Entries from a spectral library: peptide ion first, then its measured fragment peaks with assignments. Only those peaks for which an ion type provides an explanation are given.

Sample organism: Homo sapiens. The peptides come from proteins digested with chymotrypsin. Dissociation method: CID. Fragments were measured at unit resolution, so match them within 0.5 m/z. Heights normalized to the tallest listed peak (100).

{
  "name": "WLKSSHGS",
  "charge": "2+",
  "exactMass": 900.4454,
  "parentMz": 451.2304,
  "peak_list": {"272.23": [32, "a_2"], "300.19": [18, "y_3 or b_2"], "387.24": [7, "y_4"], "398.74": [11, "b_7 2+"], "442.11": [100, "precursor-H2O 2+"], "474.20": [15, "y_5"], "497.27": [5, "b_4-H2O"], "602.34": [60, "y_6"], "603.28": [11, "y_6 M+1"], "715.41": [10, "y_7"], "739.40": [7, "b_6"]}
}
Est. probability: 99%

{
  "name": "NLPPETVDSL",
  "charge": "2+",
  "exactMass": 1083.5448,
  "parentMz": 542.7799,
  "peak_list": {"219.19": [6, "y_2"], "316.16": [10, "y_3-H2O"], "334.13": [30, "y_3"], "433.26": [7, "y_4"], "533.55": [100, "precursor-H2O 2+"], "652.29": [14, "b_6"], "751.39": [65, "b_7"], "752.30": [12, "b_7 M+1"], "839.40": [10, "y_8-H2O"], "849.46": [9, "b_8-NH3"], "857.42": [19, "y_8"], "858.38": [7, "y_8 M+1"], "866.42": [12, "b_8"], "953.48": [12, "b_9"]}
}
Est. probability: 99%